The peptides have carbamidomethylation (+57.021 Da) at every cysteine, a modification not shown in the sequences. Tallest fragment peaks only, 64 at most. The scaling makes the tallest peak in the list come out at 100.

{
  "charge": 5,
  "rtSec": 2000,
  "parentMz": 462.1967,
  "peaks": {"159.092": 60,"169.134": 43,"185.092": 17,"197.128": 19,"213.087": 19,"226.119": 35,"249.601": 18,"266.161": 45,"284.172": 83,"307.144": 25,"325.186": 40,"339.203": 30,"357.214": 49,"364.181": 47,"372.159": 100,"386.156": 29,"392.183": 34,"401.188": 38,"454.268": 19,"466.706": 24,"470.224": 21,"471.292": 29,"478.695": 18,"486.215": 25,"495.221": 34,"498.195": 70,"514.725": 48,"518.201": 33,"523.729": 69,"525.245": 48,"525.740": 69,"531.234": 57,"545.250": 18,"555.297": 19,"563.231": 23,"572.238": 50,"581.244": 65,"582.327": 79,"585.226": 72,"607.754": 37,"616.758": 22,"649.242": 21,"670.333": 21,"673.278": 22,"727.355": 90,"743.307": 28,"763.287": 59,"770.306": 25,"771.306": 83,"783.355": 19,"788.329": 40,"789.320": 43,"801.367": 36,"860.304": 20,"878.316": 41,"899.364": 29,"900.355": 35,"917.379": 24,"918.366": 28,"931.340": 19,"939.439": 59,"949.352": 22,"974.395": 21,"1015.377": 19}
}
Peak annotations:
  159.092 imm W
  249.601 b4-H2O++
  266.161 y2-H2O
  284.172 y2
  386.156 b6-H2O++
  392.183 y6-H2O++
  401.188 y6++
  466.706 y7++
  478.695 b8-H2O++
  486.215 y8-H2O++
  495.221 y8++
  498.195 b4-H2O
  514.725 y9-H2O++
  518.201 MDRD internal
  523.729 y9++
  545.250 DRSW internal
  555.297 y4
  572.238 y10-H2O++
  581.244 y10++
  585.226 b5-H2O
  607.754 y11-H2O++
  616.758 y11++
  670.333 y5
  771.306 b6-H2O
  783.355 y6-H2O
  789.320 b6
  801.367 y6
  899.364 b7-H2O
  900.355 b7-NH3
  917.379 b7
  974.395 b8
Sequence: EDDRSWQGTADGGMMDRDHK
Est. probability: 99%
Mods: none
Calculated mass: 2305.9440 Da
Precursor mass error: +1.3 ppm
Share of listed intensity explained: 49%
Bonds covered: 12 of 19
Source protein: Scaffold attachment factor B1 (SAFB, Q15424)
Stretches of unproven order: E1-W6, R17-D18, H19-K20

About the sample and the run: Species of origin: Homo sapiens. Sample details: strain: U2OS; treatment: hydroxyurea; time: 2 h; extract: His10-SUMO-2 conjugate purification (denaturing). Proteins were subjected to digestion with trypsin. Dissociation method: HCD.